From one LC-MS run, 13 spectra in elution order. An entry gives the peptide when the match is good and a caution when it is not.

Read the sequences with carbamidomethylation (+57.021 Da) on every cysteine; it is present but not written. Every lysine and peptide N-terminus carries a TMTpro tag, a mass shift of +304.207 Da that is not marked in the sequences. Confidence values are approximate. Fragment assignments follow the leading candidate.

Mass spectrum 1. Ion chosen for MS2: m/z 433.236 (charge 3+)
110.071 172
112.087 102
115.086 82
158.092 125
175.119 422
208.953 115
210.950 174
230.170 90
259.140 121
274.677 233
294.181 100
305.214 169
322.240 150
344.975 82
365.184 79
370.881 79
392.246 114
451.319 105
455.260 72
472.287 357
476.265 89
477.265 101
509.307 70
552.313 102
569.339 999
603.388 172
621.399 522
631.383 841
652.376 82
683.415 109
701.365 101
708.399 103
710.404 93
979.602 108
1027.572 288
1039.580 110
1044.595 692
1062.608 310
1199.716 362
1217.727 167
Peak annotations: 569.339 = y(5)+ | 631.383 = b(3)-H3PO4+ | 175.119 = y(1)+ | 472.287 = y(4)+ | 274.677 = b(2)++ | 305.214 = intact tag | 158.092 = y(1)-NH3+ | 259.140 = y(2)-NH3+ | 392.246 = b(1)+ | 112.087 = imm. R-NH3 | 552.313 = y(5)-NH3+ | 701.365 = a(3)+ | 294.181 = internal PPV | 652.376 = y(6)-H3PO4+ | 365.184 = b(3)++ | 455.260 = y(4)-NH3+
Assignment: SRT[Phospho]PPVTR
Posterior probability: 99%
Bond coverage: 5 of 7
Protein's organism: Mus musculus

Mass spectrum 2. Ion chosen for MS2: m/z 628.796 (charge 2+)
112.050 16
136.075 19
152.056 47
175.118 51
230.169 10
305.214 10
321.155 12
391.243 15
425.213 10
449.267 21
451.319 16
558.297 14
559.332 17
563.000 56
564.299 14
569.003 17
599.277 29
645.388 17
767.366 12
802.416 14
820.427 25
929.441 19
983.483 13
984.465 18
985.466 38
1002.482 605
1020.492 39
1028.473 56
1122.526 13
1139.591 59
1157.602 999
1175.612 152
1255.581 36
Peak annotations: 175.118 = y(1)+ | 599.277 = y(5)+ | 136.075 = imm. Y | 767.366 = y(7)-H3PO4+ | 321.155 = y(2)-NH3+ | 425.213 = y(3)+ | 305.214 = intact tag
Assignment: SVS[Phospho]SSSYR
Posterior probability: 55%
Alternatives: S[Phospho]VSSSSYR (30%)
Protein's organism: Mus musculus

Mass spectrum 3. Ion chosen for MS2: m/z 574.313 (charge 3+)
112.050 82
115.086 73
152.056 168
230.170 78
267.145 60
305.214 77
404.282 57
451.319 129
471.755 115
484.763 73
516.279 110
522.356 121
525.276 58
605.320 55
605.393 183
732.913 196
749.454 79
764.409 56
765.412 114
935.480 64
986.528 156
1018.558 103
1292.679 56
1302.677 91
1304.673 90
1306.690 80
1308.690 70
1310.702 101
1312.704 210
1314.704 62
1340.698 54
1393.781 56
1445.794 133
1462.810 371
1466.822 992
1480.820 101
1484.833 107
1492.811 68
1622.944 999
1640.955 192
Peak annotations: 605.393 = y(3)+ | 451.319 = y(1)+ | 1018.558 = b(8)-H3PO4+ | 305.214 = intact tag | 605.320 = b(4)-H3PO4+
Assignment: S[Phospho]SGSISGRPGK
Posterior probability: 35%
Alternatives: SS[Phospho]GSISGRPGK (25%); SSGS[Phospho]ISGRPGK (20%); SSGSIS[Phospho]GRPGK (10%)
Protein's organism: Mus musculus

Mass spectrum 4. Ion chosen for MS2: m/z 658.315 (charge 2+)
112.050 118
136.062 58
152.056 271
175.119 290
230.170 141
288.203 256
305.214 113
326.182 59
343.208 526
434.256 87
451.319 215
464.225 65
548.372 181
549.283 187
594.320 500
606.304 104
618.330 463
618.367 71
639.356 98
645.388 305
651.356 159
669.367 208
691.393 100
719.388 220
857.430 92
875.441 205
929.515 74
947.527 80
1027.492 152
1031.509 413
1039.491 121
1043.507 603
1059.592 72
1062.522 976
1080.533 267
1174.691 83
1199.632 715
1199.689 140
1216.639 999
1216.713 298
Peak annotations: 343.208 = y(3)+ | 175.119 = y(1)+ | 719.388 = b(4)+ | 669.367 = y(7)-H3PO4+ | 875.441 = b(6)-H3PO4+ | 549.283 = b(2)+ | 305.214 = intact tag | 606.304 = b(3)+ | 691.393 = a(4)+ | 434.256 = b(1)+ | 326.182 = y(3)-NH3+
Assignment: EDGLSS[Phospho]PAR
Posterior probability: 90%
Alternatives: EDGLS[Phospho]SPAR (10%)
Bond coverage: 6 of 8
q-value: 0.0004
Protein's organism: Mus musculus

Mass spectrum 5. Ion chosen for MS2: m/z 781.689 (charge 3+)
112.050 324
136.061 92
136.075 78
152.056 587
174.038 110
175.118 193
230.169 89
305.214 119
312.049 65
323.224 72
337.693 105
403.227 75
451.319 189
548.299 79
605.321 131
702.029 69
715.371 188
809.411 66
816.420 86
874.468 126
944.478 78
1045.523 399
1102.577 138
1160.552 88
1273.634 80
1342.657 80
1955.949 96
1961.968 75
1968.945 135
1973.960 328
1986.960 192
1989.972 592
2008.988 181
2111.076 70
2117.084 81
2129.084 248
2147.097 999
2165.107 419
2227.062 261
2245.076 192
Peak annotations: 1045.523 = y(9)+ | 175.118 = y(1)+ | 715.371 = y(6)+ | 305.214 = intact tag | 1160.552 = y(10)+ | 816.420 = y(7)+ | 1273.634 = y(11)+ | 1342.657 = y(12)-H3PO4+ | 548.299 = b(3)-H3PO4+ | 944.478 = y(8)+ | 403.227 = b(5)-H3PO4++
Assignment: S[Phospho]SSTRS[Phospho]IDTQTPSVQER
Posterior probability: 45%
Alternatives: SSS[Phospho]TRS[Phospho]IDTQTPSVQER (20%); SS[Phospho]STRS[Phospho]IDTQTPSVQER (20%); SSST[Phospho]RS[Phospho]IDTQTPSVQER (5%)
Protein's organism: Mus musculus

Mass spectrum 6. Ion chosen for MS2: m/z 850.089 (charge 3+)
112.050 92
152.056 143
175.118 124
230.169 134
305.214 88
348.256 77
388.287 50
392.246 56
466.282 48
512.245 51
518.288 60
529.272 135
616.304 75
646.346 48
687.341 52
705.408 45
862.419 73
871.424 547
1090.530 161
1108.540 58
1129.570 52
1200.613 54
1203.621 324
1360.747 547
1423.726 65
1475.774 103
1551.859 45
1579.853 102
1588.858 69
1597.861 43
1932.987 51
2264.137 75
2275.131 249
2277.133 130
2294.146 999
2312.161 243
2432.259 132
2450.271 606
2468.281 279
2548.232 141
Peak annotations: 1360.747 = y(10)+ | 871.424 = y(8)+ | 1090.530 = b(8)-H3PO4+ | 2548.232 = prec+ | 529.272 = y(4)+ | 175.118 = y(1)+ | 1475.774 = y(11)+ | 1579.853 = b(10)-H3PO4+ | 305.214 = intact tag | 616.304 = y(5)+ | 862.419 = b(6)-H3PO4+ | 1588.858 = y(12)+ | 518.288 = b(3)-H3PO4+ | 392.246 = b(1)+ | 687.341 = y(6)+ | 512.245 = y(4)-NH3+
Assignment: SGS[Phospho]SQELDGKPSASPQER
Posterior probability: 80%
Alternatives: SGSS[Phospho]QELDGKPSASPQER (15%)
Protein's organism: Mus musculus

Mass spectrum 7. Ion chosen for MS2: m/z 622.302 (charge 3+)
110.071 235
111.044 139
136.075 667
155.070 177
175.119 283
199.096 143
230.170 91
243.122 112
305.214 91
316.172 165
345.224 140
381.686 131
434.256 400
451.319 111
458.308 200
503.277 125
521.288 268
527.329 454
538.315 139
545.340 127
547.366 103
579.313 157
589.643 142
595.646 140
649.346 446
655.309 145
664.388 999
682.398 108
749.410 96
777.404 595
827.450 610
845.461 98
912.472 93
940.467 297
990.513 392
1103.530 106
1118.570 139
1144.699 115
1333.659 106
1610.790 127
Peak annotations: 664.388 = y(6)-H3PO4+ | 136.075 = imm. Y | 827.450 = y(7)-H3PO4+ | 777.404 = b(4)+ | 527.329 = y(5)-H3PO4+ | 649.346 = b(3)+ | 434.256 = b(1)+ | 990.513 = y(8)-H3PO4+ | 940.467 = b(5)+ | 175.119 = y(1)+ | 521.288 = b(2)+ | 110.071 = imm. H | 458.308 = y(4)+ | 655.309 = b(8)-H3PO4++ | 589.643 = prec-H3PO4+++ | 345.224 = y(3)+ | 1118.570 = y(9)-H3PO4+ | 381.686 = y(6)++ | 503.277 = b(2)-H2O+ | 1333.659 = y(11)-H3PO4+ | 1103.530 = b(6)+ | 749.410 = a(4)+ | 912.472 = a(5)+ | 305.214 = intact tag
Assignment: ESQQYYHS[Phospho]LAVR
Posterior probability: 99%
Bond coverage: 9 of 11
Protein's organism: Mus musculus

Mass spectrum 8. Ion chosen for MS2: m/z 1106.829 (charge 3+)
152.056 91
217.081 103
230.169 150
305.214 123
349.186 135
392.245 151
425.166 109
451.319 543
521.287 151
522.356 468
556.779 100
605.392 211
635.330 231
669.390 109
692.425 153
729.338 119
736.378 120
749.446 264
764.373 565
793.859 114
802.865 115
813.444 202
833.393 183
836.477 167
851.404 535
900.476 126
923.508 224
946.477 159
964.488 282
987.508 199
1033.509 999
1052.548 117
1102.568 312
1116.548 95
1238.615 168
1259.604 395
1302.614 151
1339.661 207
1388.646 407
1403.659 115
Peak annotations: 1033.509 = b(7)-H3PO4+ | 764.373 = b(4)+ | 451.319 = y(1)+ | 851.404 = b(5)+ | 522.356 = y(2)+ | 1388.646 = b(10)-H3PO4+ | 1259.604 = b(9)-H3PO4+ | 964.488 = b(6)+ | 749.446 = y(5)-CH4SO+ | 635.330 = b(3)+ | 923.508 = y(7)-CH4SO+ | 605.392 = y(3)-CH4SO+ | 1339.661 = y(11)-CH4SO+ | 813.444 = y(5)+ | 987.508 = y(7)+ | 833.393 = b(5)-H2O+ | 1238.615 = y(10)-CH4SO+ | 836.477 = y(6)-CH4SO+ | 946.477 = b(6)-H2O+ | 692.425 = y(4)-CH4SO+ | 521.287 = b(2)+ | 392.245 = b(1)+ | 1302.614 = y(10)+ | 900.476 = y(6)+ | 305.214 = intact tag | 736.378 = a(4)+ | 1052.548 = y(8)-CH4SO+ | 1403.659 = y(11)+ | 669.390 = y(3)+ | 217.081 = internal ES | 1116.548 = y(8)+
Assignment: SENESLS[Phospho]PEESENVTGEESSGSM[Oxidation]AK
Posterior probability: 99%
Bond coverage: 15 of 24
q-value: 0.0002
Protein's organism: Mus musculus

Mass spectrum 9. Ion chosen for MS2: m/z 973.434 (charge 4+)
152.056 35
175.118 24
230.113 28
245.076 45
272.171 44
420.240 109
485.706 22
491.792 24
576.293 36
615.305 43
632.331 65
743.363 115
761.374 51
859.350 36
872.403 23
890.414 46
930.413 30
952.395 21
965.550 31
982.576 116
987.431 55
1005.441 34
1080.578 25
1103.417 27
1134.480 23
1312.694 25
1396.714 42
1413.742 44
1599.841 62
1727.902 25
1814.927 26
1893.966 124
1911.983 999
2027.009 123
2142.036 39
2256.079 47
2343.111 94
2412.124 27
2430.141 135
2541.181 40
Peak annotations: 1911.983 = y(17)+ | 2430.141 = y(22)+ | 1893.966 = y(17)-H2O+ | 2027.009 = y(18)+ | 982.576 = y(8)+ | 420.240 = b(1)+ | 2343.111 = y(21)+ | 1599.841 = y(14)+ | 761.374 = b(5)-H3PO4+ | 2256.079 = y(20)+ | 890.414 = b(6)-H3PO4+ | 245.076 = internal ED | 1413.742 = y(12)+ | 272.171 = y(2)+ | 1396.714 = y(12)-NH3+ | 2541.181 = y(23)-NH3+ | 2142.036 = y(19)+ | 859.350 = b(5)+ | 576.293 = b(3)-H3PO4+ | 1005.441 = b(7)-H3PO4+ | 965.550 = y(8)-NH3+ | 230.113 = internal TQ | 1103.417 = b(7)+ | 2412.124 = y(22)-H2O+ | 1814.927 = y(16)+ | 1727.902 = y(15)+ | 1080.578 = y(9)-NH3+ | 1312.694 = y(11)+ | 491.792 = y(8)++ | 175.118 = y(1)+ | 1134.480 = b(8)-H3PO4+
Assignment: DS[Phospho]SGQEDETQSSNDDPSQSVTSQDAQEIIRPR
Posterior probability: 50%
Alternatives: DSS[Phospho]GQEDETQSSNDDPSQSVTSQDAQEIIRPR (50%)
Protein's organism: Mus musculus

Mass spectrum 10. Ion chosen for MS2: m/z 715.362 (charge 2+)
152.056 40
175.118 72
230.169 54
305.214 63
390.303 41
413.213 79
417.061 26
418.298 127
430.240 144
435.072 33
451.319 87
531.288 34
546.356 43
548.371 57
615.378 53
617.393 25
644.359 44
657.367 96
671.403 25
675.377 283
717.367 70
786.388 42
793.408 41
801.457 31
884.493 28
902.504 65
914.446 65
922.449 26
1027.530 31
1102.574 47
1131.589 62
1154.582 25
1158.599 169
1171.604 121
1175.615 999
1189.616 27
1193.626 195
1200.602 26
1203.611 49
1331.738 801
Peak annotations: 430.240 = y(4)+ | 418.298 = b(1)+ | 413.213 = y(4)-NH3+ | 175.118 = y(1)+ | 717.367 = y(6)+ | 902.504 = b(5)-H3PO4+ | 914.446 = y(8)-H3PO4+ | 305.214 = intact tag | 615.378 = b(3)-H3PO4+ | 546.356 = b(2)+ | 786.388 = y(7)-H3PO4+ | 390.303 = a(1)+ | 531.288 = y(5)+ | 801.457 = b(4)-H3PO4+
Assignment: LQS[Phospho]WTPASR
Posterior probability: 99%
Bond coverage: 6 of 8
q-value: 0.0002
Protein's organism: Mus musculus

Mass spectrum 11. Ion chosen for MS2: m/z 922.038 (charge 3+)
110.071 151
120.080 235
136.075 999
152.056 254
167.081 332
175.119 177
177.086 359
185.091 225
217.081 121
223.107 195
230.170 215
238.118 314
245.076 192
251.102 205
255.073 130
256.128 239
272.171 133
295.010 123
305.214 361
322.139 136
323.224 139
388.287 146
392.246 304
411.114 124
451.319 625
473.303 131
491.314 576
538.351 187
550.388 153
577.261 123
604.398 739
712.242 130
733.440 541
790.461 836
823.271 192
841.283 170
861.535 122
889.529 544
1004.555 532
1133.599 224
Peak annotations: 136.075 = imm. Y | 790.461 = b(5)+ | 604.398 = b(3)+ | 491.314 = b(2)+ | 889.529 = b(6)+ | 733.440 = b(4)+ | 1004.555 = b(7)+ | 305.214 = intact tag | 177.086 = y(2)+ | 392.246 = b(1)+ | 1133.599 = b(8)+ | 251.102 = internal YS | 223.107 = internal YS-CO | 245.076 = internal DE | 322.139 = y(3)-H2O+ | 473.303 = b(2)-H2O+ | 577.261 = y(6)-H3PO4+ | 861.535 = a(6)+ | 217.081 = internal DE-CO
Assignment: SVIEGVDEDS[Phospho]DLSDDEPS[Phospho]AYSA
Posterior probability: 50%
Alternatives: SVIEGVDEDSDLS[Phospho]DDEPS[Phospho]AYSA (25%); SVIEGVDEDS[Phospho]DLS[Phospho]DDEPSAYSA (15%)
Protein's organism: Mus musculus

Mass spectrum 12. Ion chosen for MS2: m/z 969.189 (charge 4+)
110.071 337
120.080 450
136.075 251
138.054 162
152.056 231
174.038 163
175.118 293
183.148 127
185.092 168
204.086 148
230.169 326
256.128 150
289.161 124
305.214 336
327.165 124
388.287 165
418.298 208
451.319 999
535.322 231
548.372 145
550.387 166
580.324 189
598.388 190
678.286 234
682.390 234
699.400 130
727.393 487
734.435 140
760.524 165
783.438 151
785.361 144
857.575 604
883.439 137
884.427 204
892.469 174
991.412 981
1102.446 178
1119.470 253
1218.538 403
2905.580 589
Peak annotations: 991.412 = y(8)+ | 727.393 = b(4)+ | 120.080 = imm. F | 1218.538 = y(10)+ | 110.071 = imm. H | 305.214 = intact tag | 175.118 = y(1)+ | 1119.470 = y(9)+ | 678.286 = y(5)+ | 580.324 = b(3)+ | 1102.446 = y(9)-NH3+ | 883.439 = b(6)-H3PO4+ | 699.400 = a(4)+ | 327.165 = internal QPT | 289.161 = y(2)+
Assignment: SSTFSS[Phospho]FDNDIENHLIGGHNVVQPTDMEENR
Posterior probability: 45%
Alternatives: SSTFS[Phospho]SFDNDIENHLIGGHNVVQPTDMEENR (40%)
Protein's organism: Mus musculus

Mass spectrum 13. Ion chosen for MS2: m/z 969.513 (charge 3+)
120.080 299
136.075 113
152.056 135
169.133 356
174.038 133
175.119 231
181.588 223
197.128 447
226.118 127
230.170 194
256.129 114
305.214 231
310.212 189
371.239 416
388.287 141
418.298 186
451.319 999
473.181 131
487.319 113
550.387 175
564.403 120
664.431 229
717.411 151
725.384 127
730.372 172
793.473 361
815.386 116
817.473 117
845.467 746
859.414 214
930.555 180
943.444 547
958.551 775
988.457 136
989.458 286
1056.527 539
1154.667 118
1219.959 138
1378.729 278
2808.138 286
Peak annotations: 451.319 = y(1)+ | 958.551 = b(6)-H3PO4+ | 845.467 = b(5)-H3PO4+ | 943.444 = b(5)+ | 1056.527 = b(6)+ | 197.128 = internal PV | 793.473 = y(4)+ | 169.133 = internal PV-CO | 1378.729 = y(9)+ | 305.214 = intact tag | 664.431 = y(3)+ | 310.212 = internal IPV | 418.298 = b(1)+ | 550.387 = y(2)+ | 717.411 = b(4)-H3PO4+ | 473.181 = internal PTCN | 1154.667 = b(8)-H3PO4+ | 815.386 = b(4)+ | 136.075 = imm. Y | 487.319 = b(2)-H3PO4+
Assignment: LS[Phospho]TEQIPVLYPTCNIENVK
Posterior probability: 80%
Alternatives: LST[Phospho]EQIPVLYPTCNIENVK (20%)
Protein's organism: Mus musculus

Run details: Sample: Mus musculus. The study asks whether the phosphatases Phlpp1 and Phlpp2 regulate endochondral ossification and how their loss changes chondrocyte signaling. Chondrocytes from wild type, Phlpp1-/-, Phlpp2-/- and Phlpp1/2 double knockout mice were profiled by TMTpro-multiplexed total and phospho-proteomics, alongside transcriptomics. Experimental condition: material: chondrocytes; extract: phosphopeptide enriched (Fe-NTA); fraction: 01. Proteolytic enzyme: trypsin. What were the spectra measured on? Orbitrap Fusion Lumos.